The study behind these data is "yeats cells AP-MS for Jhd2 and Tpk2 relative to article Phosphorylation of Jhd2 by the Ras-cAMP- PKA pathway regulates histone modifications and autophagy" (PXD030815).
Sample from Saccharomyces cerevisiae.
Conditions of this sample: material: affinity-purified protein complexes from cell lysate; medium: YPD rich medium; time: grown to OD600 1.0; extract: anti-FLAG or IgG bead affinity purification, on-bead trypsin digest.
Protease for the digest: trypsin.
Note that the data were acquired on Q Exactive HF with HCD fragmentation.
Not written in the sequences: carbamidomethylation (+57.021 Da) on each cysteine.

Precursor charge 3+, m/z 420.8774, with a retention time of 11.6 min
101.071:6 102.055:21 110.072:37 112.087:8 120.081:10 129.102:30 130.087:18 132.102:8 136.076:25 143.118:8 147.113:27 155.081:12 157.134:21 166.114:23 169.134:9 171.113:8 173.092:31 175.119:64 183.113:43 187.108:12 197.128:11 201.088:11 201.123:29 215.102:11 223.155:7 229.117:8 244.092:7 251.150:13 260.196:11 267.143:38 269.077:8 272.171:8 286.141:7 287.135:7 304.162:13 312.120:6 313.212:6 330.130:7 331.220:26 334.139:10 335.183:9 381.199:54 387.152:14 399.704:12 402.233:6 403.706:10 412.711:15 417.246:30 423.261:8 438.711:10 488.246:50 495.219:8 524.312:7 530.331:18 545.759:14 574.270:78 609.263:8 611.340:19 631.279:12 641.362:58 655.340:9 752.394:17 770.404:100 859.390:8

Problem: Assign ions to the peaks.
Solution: 175.119 = y1 +R; 331.220 = y2 +R; 166.114 = y2++; 267.143 = y4++ +SD; 381.199 = y6++ +ID; 438.711 = y7++ +D; 488.246 = y8++ +V; 545.759 = y9++ +D; 574.270 = y10++ +G; 171.113 = b2 +IG; 286.141 = b3 +D; 313.212 = y2-H2O; 631.279 = y5-NH3; 859.390 = y7-NH3; 143.118 = a2; 330.130 = int(DVD); 387.152 = int(GDVD); 112.087 = imm. R-NH3

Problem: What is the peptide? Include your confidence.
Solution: IGDVDIDSDRR
Probability correct: 0.99

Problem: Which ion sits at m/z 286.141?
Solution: What appears at m/z 286.141 is b3, namely the first 3 residues (IGD), charge 1+.

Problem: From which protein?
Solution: Arginine permease CAN1 (CAN1, P04817), residues 556 to 566.

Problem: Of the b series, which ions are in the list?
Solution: b2 and b3.

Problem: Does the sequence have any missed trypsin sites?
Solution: 1 missed, following R10.